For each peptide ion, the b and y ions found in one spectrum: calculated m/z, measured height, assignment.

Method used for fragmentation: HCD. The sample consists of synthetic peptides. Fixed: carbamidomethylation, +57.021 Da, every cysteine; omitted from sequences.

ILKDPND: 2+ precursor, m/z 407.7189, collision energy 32
345.14|100 <y3>
588.26|51 <y5>
701.35|32 <y6>
460.17|26 <y4>
248.09|15 <y2>
134.04|12 <y1>
470.30|10 <b4>
227.18|6 <b2>

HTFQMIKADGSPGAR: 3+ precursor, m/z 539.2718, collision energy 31
730.35|100 <y8>
544.28|93 <y6>
659.31|77 <y7>
689.35|50 <y13++>
645.28|46 <b5>
758.37|43 <b6>
858.44|41 <y9>
739.87|37 <y14++>
175.12|34 <y1>
239.11|33 <b2>
536.77|29 <b9++>
514.24|23 <b4>
429.73|20 <y9++>
400.23|16 <y4>
479.25|12 <b8++>
487.26|10 <y5>
257.62|6 <b4++>
551.79|5 <y11++>
200.62|4 <y4++>

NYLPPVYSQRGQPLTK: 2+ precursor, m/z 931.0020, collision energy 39
1470.81|100 <y13>
278.11|70 <b2>
1373.75|54 <y12>
391.20|37 <b3>
458.30|29 <y4>
248.16|25 <y2>
735.91|25 <y13++>
1177.63|25 <y10>
1014.57|19 <y9>
147.11|18 <y1>
687.38|18 <y12++>
1276.70|12 <y11>
799.48|8 <y7>
643.38|7 <y6>